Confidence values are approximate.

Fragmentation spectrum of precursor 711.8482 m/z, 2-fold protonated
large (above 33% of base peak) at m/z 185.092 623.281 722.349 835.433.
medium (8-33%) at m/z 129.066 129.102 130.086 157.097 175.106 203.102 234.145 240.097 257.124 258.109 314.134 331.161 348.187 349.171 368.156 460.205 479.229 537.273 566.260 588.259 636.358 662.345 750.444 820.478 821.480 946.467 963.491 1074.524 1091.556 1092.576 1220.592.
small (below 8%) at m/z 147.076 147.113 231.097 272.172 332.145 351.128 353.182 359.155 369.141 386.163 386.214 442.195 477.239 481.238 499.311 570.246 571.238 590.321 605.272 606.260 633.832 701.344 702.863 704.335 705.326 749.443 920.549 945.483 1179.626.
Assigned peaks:
ion	m/z
y1 +K	147.113
y2 +S	234.145
y3 +N	348.187
y4 +M	479.229
y5 +S	566.260
y6 +G	623.281
y7 +V	722.349
y8 +I	835.433
y9 +Q	963.491
y10 +Q	1091.556
y11 +E	1220.592
b2 +TT	203.102
b3 +E	332.145
b4 +Q	460.205
b5 +Q	588.259
b6 +I	701.344
y1-H2O	129.102
y1-NH3	130.086
y3-NH3	331.161
y6-H2O	605.272
y6-NH3	606.260
y7-H2O	704.335
y7-NH3	705.326
y9-H2O	945.483
y9-NH3	946.467
y10-NH3	1074.524
y10-H2O++	537.273
b2-H2O	185.092
b3-H2O	314.134
b4-H2O	442.195
b5-H2O	570.246
b5-NH3	571.238
a2	175.106
int VG	157.097
int TE	231.097
int EQ-H2O	240.097
int QQ	257.124
int EQ	258.109
int TEQ	359.155
Ranking:
* TTEQQIVGSMNSK (confidence 0.99)
PTMs: none; Formula: C57H99N17O23S; Monoisotopic mass: 1421.6820 Da; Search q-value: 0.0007; Neutral mass: 1421.682 Da; Residues whose order the peaks leave open: none

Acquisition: Enzymatic digestion was performed using trypsin. Tandem mass spectra were obtained on Q Exactive HF by means of HCD fragmentation.